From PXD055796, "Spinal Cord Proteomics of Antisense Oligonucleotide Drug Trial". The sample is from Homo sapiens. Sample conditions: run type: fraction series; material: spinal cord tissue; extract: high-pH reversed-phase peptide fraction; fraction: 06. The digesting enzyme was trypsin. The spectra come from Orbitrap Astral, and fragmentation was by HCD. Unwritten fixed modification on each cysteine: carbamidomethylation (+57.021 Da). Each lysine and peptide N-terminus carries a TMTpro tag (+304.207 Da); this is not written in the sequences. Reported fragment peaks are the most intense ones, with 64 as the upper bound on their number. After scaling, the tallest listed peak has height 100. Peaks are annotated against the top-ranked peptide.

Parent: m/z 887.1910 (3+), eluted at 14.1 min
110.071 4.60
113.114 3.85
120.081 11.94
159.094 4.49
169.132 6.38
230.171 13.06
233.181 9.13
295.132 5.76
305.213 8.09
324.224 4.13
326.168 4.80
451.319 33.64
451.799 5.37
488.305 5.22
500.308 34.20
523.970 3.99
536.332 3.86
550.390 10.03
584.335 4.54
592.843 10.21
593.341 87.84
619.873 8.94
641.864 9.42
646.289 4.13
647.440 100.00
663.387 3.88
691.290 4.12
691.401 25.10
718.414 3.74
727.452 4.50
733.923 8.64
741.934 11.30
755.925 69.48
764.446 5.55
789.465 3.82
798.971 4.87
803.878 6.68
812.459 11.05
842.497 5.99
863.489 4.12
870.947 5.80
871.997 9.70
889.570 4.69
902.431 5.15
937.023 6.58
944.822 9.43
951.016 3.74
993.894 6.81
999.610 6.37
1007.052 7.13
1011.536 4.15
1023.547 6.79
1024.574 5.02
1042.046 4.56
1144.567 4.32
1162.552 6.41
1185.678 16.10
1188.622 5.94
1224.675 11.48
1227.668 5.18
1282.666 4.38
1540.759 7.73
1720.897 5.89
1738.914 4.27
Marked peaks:
m/z 451.319: y_1 +K
m/z 550.390: y_2 +V
m/z 647.440: y_3 +P
m/z 324.224: y_3^2+
m/z 889.570: y_5 +EI
m/z 999.610: b_3 +KFD
m/z 500.308: b_3^2+
m/z 1185.678: b_5 +AD
m/z 593.341: b_5^2+
m/z 641.864: b_6^2+ +P
m/z 691.401: b_7^2+ +V
m/z 755.925: b_8^2+ +E
m/z 812.459: b_9^2+ +L
m/z 1007.052: b_12^2+ +FEI
m/z 584.335: b_5-18^2+
m/z 326.168: internal-PVE
m/z 120.081: imm(F)
m/z 305.213: cleaved tag
Best candidate: KFDADPVELFEIPVK (0.99)
Modifications: only the fixed ones
Intensity explained: 62%
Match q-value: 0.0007
From protein: Glycerophosphocholine phosphodiesterase GPCPD1 (GPCPD1, Q9NPB8)
Protein positions: 384-398
Organism: Homo sapiens
Precursor neutral mass: 2658.551 Da
Residues the ladder does not order: K1-D3, A4-D5, E11-I12